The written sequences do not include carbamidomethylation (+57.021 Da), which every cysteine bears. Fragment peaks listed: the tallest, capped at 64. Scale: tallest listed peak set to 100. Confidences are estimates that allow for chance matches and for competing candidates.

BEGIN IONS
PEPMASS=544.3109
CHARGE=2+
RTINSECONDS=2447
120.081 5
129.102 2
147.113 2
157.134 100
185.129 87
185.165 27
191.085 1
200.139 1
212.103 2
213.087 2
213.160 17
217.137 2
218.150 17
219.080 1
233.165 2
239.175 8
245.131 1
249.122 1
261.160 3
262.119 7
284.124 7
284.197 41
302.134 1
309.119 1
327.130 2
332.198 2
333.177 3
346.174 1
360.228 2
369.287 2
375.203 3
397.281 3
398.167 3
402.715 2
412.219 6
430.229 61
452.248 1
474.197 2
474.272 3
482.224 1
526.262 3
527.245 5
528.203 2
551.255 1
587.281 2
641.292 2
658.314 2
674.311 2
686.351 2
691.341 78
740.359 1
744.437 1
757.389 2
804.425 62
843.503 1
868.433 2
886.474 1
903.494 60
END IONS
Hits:
- AIVLFNPDAK, 99%
Modifications: none
Molecular formula: C51H82N12O14
Calculated monoisotopic mass: 1086.6073 Da
Matched intensity: 94%
Bond coverage: 7 of 9
Residues the ladder does not order: A1-I2, F5-N6
Explained peaks: imm(F) (120.081), y1-H2O (129.102), y1 (147.113), a2 (157.134), b2 (185.129), int(IV-CO) (185.165), y2-H2O (200.139), int(NP) (212.103), int(PD) (213.087), int(IV) (213.160), y2 (218.150), int(LF-CO) (233.165), int(LF) (261.160), int(FN) (262.119), int(PDA) (284.124), b3 (284.197), int(NPD) (327.130), y3 (333.177), y6++ (346.174), int(VLF) (360.228), a4 (369.287), int(LFN) (375.203), b4 (397.281), int(NPDA) (398.167), y7++ (402.715), y4-H2O (412.219), y4 (430.229), y8++ (452.248), int(FNPD) (474.197), int(VLFN) (474.272), y5-H2O (526.262), y5-NH3 (527.245), y6-NH3 (674.311), y6 (691.341), y7 (804.425), y8-NH3 (886.474), y8 (903.494)

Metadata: Experimental condition: run type: standard. The fragmentation method was HCD. These are synthetic peptides, not a digest.